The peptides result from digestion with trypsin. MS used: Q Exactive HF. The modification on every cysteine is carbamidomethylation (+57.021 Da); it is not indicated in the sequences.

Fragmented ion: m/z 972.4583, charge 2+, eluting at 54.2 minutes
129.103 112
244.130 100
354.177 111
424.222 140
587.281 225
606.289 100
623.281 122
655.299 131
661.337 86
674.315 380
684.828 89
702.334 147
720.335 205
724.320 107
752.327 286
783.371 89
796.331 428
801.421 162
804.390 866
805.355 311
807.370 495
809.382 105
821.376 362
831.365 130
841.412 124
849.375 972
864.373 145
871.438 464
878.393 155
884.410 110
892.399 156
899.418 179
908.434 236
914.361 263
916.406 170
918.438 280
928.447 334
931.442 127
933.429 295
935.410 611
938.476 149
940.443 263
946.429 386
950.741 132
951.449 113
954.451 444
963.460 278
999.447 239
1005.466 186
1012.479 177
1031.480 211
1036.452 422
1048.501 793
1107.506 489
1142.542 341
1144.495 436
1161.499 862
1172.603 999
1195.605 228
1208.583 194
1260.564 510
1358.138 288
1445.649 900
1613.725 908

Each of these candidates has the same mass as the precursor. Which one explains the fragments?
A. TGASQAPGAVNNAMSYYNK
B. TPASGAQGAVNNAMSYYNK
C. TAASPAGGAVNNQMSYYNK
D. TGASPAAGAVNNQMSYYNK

TAASPAGGAVNNQMSYYNK, candidate C. Tally of matched b and y ions: 5 for A, 5 for B, 11 for C and 7 for D.

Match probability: 0.90
What each peak is: 1613.725: y_15 | 1445.649: y_13 | 1161.499: y_9 | 1260.564: y_10 | 807.370: y_15²⁺ | 674.315: y_5 | 805.355: y_6 | 933.429: y_7 | 963.460: precursor-H2O²⁺ | 587.281: y_4 | 424.222: y_3 | 129.103: y_1-H2O | 354.177: internal-PAGGA | 244.130: b_3